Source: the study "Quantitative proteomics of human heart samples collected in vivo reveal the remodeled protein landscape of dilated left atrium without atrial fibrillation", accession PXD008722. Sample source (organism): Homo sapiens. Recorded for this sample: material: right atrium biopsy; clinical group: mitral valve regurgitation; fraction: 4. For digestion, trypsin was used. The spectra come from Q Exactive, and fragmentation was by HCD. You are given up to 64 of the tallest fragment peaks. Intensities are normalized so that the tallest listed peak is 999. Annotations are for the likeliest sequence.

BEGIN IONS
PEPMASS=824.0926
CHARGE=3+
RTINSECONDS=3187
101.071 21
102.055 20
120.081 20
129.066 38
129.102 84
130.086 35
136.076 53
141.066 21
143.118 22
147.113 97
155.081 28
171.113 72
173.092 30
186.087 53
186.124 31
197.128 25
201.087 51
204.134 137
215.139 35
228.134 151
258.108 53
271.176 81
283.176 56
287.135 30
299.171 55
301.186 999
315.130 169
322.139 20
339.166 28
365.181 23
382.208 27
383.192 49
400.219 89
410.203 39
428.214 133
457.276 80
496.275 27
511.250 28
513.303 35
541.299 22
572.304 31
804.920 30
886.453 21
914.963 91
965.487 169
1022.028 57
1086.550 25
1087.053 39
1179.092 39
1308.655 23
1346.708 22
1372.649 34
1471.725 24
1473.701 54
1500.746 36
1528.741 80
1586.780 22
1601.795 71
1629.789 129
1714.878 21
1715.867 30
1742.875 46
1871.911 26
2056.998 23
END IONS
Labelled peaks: y_1 +K 147.113; y_2 +G 204.134; y_3 +P 301.186; y_5 +GV 457.276; y_6 +D 572.304; y_12 1346.708; y_14++ +YV 804.920; y_15++ +Y 886.453; y_16++ +G 914.963; y_17++ +T 965.487; y_18++ +I 1022.028; y_19++ +E 1086.550; y_22++ +GGA 1179.092; b_2 +IG 171.113; b_3 +G 228.134; b_4 +A 299.171; b_5 +E 428.214; b_6 +I 541.299; y_1-H2O 129.102; y_1-NH3 130.086; y_2-H2O 186.124; y_3-H2O 283.176; b_5-H2O 410.203; a_2 143.118; a_4 271.176; a_5 400.219; a_6 513.303; internal-GA-CO 101.071; internal-GA 129.066; internal-PG 155.081; internal-AE-CO 173.092; internal-GGA 186.087; internal-VP 197.128; internal-AE 201.087; internal-IT 215.139; internal-GAE 258.108; internal-GGAE 315.130; internal-TGY 322.139; immonium E 102.055; immonium Y 136.076; y_19++ M+1 1087.053
Peptide candidates:
  IGGAEITGYYVNYREVIDGVPGK (almost certain, 99%)
Molecular formula: C112H172N28O35
Theoretical neutral mass: 2469.2540 Da
Explained intensity: 79%
Cleavages seen: 15 of 22
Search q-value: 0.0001
From protein: Myomesin-1 (MYOM1, P52179)
Observed mass: 2469.256 Da
Order not fixed by the main ion series: Y10-V11, N12-I17, G19-V20